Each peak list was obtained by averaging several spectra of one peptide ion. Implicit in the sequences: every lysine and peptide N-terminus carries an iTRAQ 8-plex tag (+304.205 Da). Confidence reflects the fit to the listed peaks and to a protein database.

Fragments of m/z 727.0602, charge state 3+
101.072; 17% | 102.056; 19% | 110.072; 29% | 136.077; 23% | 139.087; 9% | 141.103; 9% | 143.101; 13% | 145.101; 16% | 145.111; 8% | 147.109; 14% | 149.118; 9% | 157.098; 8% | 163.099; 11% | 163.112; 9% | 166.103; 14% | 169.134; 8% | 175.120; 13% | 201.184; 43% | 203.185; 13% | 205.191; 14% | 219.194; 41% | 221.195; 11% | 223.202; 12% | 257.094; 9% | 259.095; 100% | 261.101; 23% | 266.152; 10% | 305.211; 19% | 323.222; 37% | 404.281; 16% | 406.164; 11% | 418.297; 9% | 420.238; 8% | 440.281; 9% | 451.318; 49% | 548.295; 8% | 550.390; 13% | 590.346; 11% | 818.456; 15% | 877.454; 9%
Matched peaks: y1 (175.12), b1 (420.24), b2 (548.30), imm Q (101.07), imm E (102.06), tag ion (305.21)
Putative peptide: DQVATLEFNDAALQALR [low]

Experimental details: Derived from Escherichia coli. Fragmentation | HCD.